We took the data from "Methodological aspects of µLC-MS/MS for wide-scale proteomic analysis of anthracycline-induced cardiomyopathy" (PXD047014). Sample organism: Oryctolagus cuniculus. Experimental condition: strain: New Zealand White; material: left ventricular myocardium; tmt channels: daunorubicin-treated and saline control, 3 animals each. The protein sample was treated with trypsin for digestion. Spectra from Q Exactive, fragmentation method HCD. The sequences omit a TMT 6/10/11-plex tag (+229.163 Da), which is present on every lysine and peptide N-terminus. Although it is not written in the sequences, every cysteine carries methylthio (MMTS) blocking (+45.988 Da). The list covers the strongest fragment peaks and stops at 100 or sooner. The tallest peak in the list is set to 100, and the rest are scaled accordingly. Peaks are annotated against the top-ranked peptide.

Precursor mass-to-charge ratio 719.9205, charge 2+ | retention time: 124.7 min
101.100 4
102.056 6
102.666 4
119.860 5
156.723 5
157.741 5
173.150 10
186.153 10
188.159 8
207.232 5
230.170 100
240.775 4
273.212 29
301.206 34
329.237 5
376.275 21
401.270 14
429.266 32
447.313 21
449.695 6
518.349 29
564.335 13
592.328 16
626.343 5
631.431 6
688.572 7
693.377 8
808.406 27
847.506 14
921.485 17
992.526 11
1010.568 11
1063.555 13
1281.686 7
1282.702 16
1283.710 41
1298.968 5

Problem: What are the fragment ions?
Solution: y1 376.275, y2 447.313, y3 518.349, y4 631.431, y6 847.506, y7 1010.568, b1 301.206, b2 429.266, b3 592.328, b5 808.406, b6 921.485, b7 992.526, b8 1063.555, a1 273.212, a2 401.270, a3 564.335, immonium E 102.056, whole tag 230.170

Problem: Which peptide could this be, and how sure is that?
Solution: AQYESIAAK, 90% / AQYESLAAK, 5%
Mass alone cannot separate the I and L versions.

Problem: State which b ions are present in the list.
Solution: b1, b2, b3, b5, b6, b7 and b8.

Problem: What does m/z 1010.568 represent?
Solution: That peak, m/z 1010.568, is y7: the last 7 residues (YESIAAK), charge 1+.

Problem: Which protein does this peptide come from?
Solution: Desmin (DES, G1SEF9), residues 322 to 330 (shared; other genes: 1).

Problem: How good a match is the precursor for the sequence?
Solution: Using the theoretical m/z of 719.9189, one obtains an error of +2.2 ppm.